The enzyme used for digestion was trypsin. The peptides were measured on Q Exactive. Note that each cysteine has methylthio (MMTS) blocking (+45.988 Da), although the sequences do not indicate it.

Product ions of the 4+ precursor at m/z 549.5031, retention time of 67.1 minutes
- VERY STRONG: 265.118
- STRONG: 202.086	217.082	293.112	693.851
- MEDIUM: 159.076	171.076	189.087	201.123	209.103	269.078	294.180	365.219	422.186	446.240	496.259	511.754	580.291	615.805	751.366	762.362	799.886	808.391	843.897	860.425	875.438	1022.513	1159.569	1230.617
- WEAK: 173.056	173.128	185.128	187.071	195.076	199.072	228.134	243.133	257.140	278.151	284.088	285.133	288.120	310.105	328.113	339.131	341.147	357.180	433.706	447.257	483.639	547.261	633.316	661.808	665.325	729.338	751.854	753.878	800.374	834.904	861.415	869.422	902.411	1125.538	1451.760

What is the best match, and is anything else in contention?
YETDANN(deam)GVAHFLEHMAFK
Est. probability: 0.98
Alternatives: none close

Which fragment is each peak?
159.076 int(DA-CO), 173.056 int(N(deam)G), 187.071 int(DA), 189.087 int(TD-CO), 199.072 int(TD-H2O), 209.103 int(AH), 217.082 int(TD), 228.134 int(GVA), 243.133 int(LE), 257.140 int(HF-CO), 265.118 a2, 285.133 int(HF), 288.120 int(TDA), 293.112 b2, 294.180 y2, 365.219 y3, 496.259 y4, 511.754 y8^2, 580.291 y9^2, 615.805 y10^2, 633.316 y5, 693.851 y12^2, 751.366 y13^2, 762.362 y6, 799.886 y14-NH3^2, 808.391 y14^2, 834.904 y15-H2O^2, 843.897 y15^2, 875.438 y7, 1022.513 y8, 1159.569 y9, 1230.617 y10

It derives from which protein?
Mitochondrial-processing peptidase subunit beta-like (LOC103504947, A0A1S4ET77), residues 79 to 97.

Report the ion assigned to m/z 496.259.
The peak at m/z 496.259 belongs to y4, i.e. the last 4 residues (MAFK), charge 1+.